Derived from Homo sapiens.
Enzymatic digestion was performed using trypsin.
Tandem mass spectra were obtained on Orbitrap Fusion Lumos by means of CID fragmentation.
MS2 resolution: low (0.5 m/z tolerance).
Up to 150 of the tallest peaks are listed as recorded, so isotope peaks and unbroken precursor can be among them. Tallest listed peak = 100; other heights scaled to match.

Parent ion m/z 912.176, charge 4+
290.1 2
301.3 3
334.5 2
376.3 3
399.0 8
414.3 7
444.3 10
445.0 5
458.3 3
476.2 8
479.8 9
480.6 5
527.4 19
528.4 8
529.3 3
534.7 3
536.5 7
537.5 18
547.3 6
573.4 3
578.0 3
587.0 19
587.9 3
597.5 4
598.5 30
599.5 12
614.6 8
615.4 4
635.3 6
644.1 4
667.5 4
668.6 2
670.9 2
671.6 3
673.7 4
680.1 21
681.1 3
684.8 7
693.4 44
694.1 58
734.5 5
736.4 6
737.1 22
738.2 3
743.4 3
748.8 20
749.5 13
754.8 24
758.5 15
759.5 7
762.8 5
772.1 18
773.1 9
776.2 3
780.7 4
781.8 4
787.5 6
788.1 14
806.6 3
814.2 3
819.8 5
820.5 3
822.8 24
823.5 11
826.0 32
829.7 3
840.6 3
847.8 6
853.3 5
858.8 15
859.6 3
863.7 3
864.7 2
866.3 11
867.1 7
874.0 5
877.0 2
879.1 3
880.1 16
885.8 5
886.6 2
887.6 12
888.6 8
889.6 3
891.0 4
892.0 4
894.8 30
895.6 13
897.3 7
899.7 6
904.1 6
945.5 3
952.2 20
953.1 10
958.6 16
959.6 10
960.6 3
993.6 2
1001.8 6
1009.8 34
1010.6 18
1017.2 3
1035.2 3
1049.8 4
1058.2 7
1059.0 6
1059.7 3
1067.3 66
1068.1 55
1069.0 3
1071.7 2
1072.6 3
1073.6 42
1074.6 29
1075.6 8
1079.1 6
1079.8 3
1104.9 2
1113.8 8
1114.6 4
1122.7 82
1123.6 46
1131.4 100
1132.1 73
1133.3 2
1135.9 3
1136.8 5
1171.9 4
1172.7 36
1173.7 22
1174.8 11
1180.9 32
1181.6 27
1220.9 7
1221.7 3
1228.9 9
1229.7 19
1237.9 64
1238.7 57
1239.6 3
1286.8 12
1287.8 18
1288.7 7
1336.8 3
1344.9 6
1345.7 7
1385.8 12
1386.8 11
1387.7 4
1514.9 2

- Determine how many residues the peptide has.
  The peptide is 29 residues long.

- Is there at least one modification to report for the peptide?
  Yes, the peptide bears a TMT 6/10/11-plex tag on the N-terminus, carbamidomethylation on C5, carbamidomethylation on C22, carbamidomethylation on C24 and a TMT 6/10/11-plex tag on K29.

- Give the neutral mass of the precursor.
  That works out to 3644.675 Da: (m/z − 1.00728) × 4.

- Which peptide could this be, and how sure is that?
  #1 [+229.1629]-ALLAC[+57.0215]EADVNVQDDDGSTALMC[+57.0215]AC[+57.0215]EHGHK[+229.1629] (confidence 0.99)

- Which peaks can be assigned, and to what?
  b1 at 301.3 | y1 at 376.3 | b2 at 414.3 | b3 at 527.4 | b3 13C at 528.4 | b8(2+) at 537.5 | b9(2+) at 587.0 | b4 at 598.5 | b4 13C at 599.5 | y9(2+) at 680.1 | b5 at 758.5 | b5 13C at 759.5 | y11(2+) at 772.1 | y12(2+) at 822.8 | y21(3+) at 858.8 | y13(2+) at 866.3 | b6 at 887.6 | b6 13C at 888.6 | y14(2+) at 894.8 | y15(2+) at 952.2 | b7 or b16(2+) at 958.6 | y16(2+) at 1009.8 | y17(2+) at 1067.3 | b8 at 1073.6 | b8 13C at 1074.6 | y18(2+) at 1131.4 | b9 at 1172.7 | b9 13C at 1173.7 | y19(2+) at 1180.9 | y20(2+) at 1237.9 | b10 at 1286.8 | b11 at 1385.8 | b11 13C at 1386.8

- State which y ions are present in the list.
  y1, y9, y11, y12, y13, y14, y15, y16, y17, y18, y19, y20 and y21.